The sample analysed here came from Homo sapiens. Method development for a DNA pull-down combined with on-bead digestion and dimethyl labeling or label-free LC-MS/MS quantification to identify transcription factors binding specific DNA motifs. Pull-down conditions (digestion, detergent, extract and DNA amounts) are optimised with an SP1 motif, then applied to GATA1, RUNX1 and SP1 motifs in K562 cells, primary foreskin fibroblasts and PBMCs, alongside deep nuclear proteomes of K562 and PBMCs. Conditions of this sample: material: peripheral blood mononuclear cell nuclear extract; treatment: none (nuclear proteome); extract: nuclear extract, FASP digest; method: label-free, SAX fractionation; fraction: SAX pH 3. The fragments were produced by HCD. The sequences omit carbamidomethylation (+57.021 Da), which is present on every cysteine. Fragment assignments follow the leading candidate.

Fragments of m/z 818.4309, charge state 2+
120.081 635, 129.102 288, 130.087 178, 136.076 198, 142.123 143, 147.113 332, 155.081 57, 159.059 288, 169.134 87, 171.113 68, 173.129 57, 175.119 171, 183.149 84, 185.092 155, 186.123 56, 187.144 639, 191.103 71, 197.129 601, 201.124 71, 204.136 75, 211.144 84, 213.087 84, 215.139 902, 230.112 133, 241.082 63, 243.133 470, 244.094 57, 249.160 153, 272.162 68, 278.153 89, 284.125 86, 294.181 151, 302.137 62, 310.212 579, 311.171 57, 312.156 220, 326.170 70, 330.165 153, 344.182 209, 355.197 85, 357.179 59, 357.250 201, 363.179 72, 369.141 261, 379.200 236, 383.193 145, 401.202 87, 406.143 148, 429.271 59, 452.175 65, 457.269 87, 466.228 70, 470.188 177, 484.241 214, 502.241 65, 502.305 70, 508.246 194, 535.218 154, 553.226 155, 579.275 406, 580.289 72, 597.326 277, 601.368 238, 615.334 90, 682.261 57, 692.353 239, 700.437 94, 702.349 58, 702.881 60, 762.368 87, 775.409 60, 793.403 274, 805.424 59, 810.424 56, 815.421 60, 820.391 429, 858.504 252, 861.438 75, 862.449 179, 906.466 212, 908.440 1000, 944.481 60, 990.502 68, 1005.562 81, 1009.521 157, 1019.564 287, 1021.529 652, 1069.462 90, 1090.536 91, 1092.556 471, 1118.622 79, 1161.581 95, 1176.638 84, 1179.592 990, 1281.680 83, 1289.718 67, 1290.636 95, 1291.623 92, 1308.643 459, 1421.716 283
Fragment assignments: 147.113 (y1 +K), 278.153 (y2 +M), 379.200 (y3 +T), 508.246 (y4 +E), 579.275 (y5 +A), 692.353 (y6 +L), 793.403 (y7 +T), 908.440 (y8 +D), 1021.529 (y9 +I), 1092.556 (y10 +A), 1179.592 (y11 +S), 1308.643 (y12 +E), 1421.716 (y13 +L), 215.139 (b2 +LT), 457.269 (b4 +LE), 615.334 (b6 +SA), 944.481 (b9 +IDT), 129.102 (y1-H2O), 130.087 (y1-NH3), 775.409 (y7-H2O), 1161.581 (y11-H2O), 1290.636 (y12-H2O), 1291.623 (y12-NH3), 702.349 (y13-H2O 2+), 197.129 (b2-H2O), 310.212 (b3-H2O), 597.326 (b6-H2O), 187.144 (a2), 429.271 (a4), 243.133 (int(LE)), 272.162 (int(SAI)), 284.125 (int(AET-H2O)), 302.137 (int(AET)), 312.156 (int(LES-H2O)), 326.170 (int(TLE-H2O)), 330.165 (int(LES)), 344.182 (int(TLE)), 401.202 (int(LESA))
Likeliest peptide: LTLESAIDTLAETMK
Assignment confidence: firm
Other possibilities: none
Formula: C70H122N16O26S | Share of listed intensity explained: 58% | Bond coverage: 13 of 14 | From protein: Protein furry homolog-like (FRYL, O94915) | Location: 1872-1886 | Protein's organism: Homo sapiens | Observed mass: 1634.847 Da | Order not fixed by the main ion series: L1-T2